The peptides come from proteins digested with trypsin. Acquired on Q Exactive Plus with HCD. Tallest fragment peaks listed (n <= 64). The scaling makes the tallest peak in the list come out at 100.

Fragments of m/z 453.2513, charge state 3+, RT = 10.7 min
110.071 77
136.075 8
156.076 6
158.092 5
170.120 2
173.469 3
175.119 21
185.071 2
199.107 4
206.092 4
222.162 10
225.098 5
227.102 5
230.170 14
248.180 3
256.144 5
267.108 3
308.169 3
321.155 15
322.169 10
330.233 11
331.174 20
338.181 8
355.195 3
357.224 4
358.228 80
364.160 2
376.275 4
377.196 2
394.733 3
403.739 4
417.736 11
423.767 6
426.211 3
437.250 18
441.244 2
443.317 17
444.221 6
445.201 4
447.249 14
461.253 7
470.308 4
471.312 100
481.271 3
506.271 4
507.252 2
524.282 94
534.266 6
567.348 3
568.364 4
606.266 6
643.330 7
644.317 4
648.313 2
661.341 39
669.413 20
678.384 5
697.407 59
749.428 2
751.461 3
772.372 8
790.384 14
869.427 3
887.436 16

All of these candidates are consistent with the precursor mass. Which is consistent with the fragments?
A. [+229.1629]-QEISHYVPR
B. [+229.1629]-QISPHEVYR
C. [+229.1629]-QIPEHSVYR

C = [+229.1629]-QIPEHSVYR.

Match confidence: 99%
Fragment assignments: 175.119 (y1), 338.181 (y2), 437.250 (y3), 524.282 (y4), 661.341 (y5), 331.174 (y5²⁺), 790.384 (y6), 887.436 (y7), 444.221 (y7²⁺), 358.228 (b1), 471.312 (b2), 568.364 (b3), 697.407 (b4), 417.736 (b5²⁺), 461.253 (b6²⁺), 158.092 (y1-NH3), 321.155 (y2-NH3), 506.271 (y4-H2O), 507.252 (y4-NH3), 643.330 (y5-H2O), 644.317 (y5-NH3), 322.169 (y5-H2O²⁺), 772.372 (y6-H2O), 869.427 (y7-H2O), 330.233 (a1), 443.317 (a2), 669.413 (a4), 447.249 (precursor-H2O³⁺), 199.107 (internal PE-CO), 225.098 (internal HS), 227.102 (internal PE), 267.108 (internal EH), 364.160 (internal PEH), 110.071 (imm H), 136.075 (imm Y), 230.170 (whole tag)